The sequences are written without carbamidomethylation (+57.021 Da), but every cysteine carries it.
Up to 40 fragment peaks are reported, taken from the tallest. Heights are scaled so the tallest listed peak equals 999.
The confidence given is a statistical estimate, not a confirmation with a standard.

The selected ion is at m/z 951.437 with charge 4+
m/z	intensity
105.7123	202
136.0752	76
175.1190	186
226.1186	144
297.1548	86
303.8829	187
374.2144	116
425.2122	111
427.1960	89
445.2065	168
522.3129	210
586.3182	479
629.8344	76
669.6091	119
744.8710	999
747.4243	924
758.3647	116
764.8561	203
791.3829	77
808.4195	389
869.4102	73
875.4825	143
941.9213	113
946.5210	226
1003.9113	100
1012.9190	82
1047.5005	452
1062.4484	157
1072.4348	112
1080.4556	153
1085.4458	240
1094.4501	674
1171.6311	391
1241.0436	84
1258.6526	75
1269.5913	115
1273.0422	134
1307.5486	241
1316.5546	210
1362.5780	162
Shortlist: {"SSEPVREDSSGM(+15.99)HHENQTYPPYSPQAQPQPIHR": "strong"}
Modifications: oxidation on M12
Calculated mass: 3801.7190 Da
Matched intensity: 62%
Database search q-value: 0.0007
Labelled peaks:
mz,ion
136.0752,imm. Y
175.1190,y1
226.1186,PQ internal
297.1548,PQA internal
374.2144,y6^2
425.2122,PQAQ internal
445.2065,PPYS internal
522.3129,y4
586.3182,y10^2
629.8344,y11^2
747.4243,y6
808.4195,y14^2
875.4825,y7
946.5210,y8
1003.9113,b18-18^2
1012.9190,b18^2
1085.4458,b19-18^2
1094.4501,b19^2
1171.6311,y10
1258.6526,y11
1273.0422,b22^2
1307.5486,b23-18^2
1316.5546,b23^2

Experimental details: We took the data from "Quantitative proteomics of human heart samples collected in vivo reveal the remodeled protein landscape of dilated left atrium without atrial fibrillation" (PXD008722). Sample source (organism): Homo sapiens. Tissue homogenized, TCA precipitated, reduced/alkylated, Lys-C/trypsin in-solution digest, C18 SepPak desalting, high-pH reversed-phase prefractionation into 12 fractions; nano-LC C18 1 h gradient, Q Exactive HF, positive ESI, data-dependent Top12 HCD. Conditions of this sample: material: right atrium biopsy; clinical group: mitral valve regurgitation; fraction: 2. The protein sample was treated with trypsin for digestion. The fragments were produced by HCD.